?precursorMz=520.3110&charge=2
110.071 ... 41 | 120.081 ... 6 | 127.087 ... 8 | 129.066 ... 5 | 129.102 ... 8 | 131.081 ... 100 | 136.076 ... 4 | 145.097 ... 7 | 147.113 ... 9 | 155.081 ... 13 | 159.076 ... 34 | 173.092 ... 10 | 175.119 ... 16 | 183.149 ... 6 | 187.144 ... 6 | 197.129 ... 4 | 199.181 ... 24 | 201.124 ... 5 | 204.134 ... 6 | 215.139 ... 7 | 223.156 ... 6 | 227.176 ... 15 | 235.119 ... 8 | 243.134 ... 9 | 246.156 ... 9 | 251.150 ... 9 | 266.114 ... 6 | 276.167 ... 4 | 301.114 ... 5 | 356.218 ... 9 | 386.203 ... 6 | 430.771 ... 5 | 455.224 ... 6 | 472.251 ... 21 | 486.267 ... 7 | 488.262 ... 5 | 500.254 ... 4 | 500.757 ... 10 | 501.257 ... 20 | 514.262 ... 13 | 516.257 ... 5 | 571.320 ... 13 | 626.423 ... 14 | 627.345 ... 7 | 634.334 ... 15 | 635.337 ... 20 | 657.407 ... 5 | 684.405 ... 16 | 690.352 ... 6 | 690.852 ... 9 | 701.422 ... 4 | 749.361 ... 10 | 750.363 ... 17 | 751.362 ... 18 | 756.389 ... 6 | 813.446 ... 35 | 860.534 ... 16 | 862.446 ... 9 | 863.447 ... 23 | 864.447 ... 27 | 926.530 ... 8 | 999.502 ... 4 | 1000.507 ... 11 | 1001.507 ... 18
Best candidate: ILEIVPEAR
Match probability: 99%
Molecular formula: C47H82N12O14 | Monoisotopic mass: 1038.6073 Da | Precursor mass error: +0.1 ppm | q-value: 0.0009 | Protein: tRNA-2-methylthio-N(6)-dimethylallyladenosine synthase (miaB, A0A857DJH1) | Residues whose order the peaks leave open: P6-E7
Peak labels:
175.119  y1
199.181  a2
227.176  b2
246.156  y2
356.218  b3
455.224  y4-NH3
472.251  y4
571.320  y5
684.405  y6
813.446  y7
926.530  y8

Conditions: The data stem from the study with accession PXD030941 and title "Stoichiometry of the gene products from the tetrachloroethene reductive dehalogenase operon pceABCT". Sample source (organism): Dehalobacter restrictus. Proteins were cut into peptides with trypsin. Recorded with HCD fragmentation (instrument: Orbitrap Exploris 480).